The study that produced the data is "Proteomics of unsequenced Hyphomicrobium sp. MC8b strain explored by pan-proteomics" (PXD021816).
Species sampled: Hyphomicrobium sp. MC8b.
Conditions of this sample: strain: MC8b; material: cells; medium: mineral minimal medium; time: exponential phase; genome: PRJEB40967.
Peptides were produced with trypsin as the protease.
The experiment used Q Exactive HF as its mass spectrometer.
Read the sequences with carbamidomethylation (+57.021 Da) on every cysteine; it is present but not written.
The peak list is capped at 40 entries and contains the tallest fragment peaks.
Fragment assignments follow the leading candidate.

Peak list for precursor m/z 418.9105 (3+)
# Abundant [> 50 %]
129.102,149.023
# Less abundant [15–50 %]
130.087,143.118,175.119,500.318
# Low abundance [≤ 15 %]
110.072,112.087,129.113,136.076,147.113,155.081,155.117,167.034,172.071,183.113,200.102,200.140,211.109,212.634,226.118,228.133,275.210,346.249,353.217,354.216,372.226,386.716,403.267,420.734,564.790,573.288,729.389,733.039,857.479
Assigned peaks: {"y1-18": 129.102, "y1-17": 130.087, "y1": 147.113, "a2": 200.140, "b2-17": 211.109, "int PGA": 226.118, "b2": 228.133, "y2": 275.210, "y3": 346.249, "int PGAK": 354.216, "y4": 403.267, "y8-17(2+)": 420.734, "y5": 500.318, "y7": 729.389, "y8": 857.479}
Potential peptides: {"LNGIKDNPGAKK": 0.99}
PTMs: none
Chemical formula: C54H95N17O17
Calculated monoisotopic mass: 1253.7092 Da
Bonds covered: 8 of 11
Measured neutral mass: 1253.710 Da